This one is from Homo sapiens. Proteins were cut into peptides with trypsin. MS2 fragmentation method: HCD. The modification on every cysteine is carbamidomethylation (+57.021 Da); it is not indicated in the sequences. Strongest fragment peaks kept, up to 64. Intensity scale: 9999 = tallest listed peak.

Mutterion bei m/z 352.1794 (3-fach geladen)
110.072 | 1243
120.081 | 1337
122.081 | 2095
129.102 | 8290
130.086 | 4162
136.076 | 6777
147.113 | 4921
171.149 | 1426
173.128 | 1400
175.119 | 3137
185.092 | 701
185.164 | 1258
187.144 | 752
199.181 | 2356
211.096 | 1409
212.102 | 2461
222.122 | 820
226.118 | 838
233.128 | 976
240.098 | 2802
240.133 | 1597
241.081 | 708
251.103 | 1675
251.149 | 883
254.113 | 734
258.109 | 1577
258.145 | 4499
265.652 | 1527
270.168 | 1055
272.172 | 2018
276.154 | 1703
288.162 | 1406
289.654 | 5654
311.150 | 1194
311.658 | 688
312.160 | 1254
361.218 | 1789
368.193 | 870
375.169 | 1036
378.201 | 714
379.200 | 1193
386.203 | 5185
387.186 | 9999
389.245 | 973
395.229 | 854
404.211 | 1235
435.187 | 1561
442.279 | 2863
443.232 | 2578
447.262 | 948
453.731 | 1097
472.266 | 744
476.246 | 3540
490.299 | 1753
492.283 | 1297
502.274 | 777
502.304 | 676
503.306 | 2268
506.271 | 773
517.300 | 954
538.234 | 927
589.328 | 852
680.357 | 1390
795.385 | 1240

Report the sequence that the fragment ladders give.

The precursor m/z of 352.1794 at charge 3+ translates to a neutral mass of 1053.516 Da.

y ions, from the C-terminus, starting at water plus a proton (19.018):
y1 147.113: +128.095 = K
y2 276.154: +129.041 = E
y3 404.211: +128.057 = Q
y4 517.300: +113.089 = L/I
y5 680.357: +163.057 = Y
y6 795.385: +115.028 = D
Gap from the last y ion to MH+: 259.14 = possibly K + M

We read the b series from the N-terminus, starting from a proton (1.007):
b 375.169: +374.162 = a gap of unknown composition
b 538.234: +163.065 = Y

Result: <259.14>DYLQEK, incomplete where a mass is shown. L stands for leucine or isoleucine, which have the same mass.

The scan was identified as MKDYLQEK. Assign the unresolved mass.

MK weighs 259.135, for the gap of 259.14.
The whole peptide comes to 1053.516 Da, against 1053.516 measured.

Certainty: high
Fragment annotation: 147.11 (y1), 276.15 (y2), 404.21 (y3), 517.30 (y4), 680.36 (y5), 795.39 (y6), 375.17 (b3), 538.23 (b4), 129.10 (y1-H2O), 130.09 (y1-NH3), 258.15 (y2-H2O), 386.20 (y3-H2O), 387.19 (y3-NH3), 453.73 (y7-NH3++), 136.08 (imm(Y))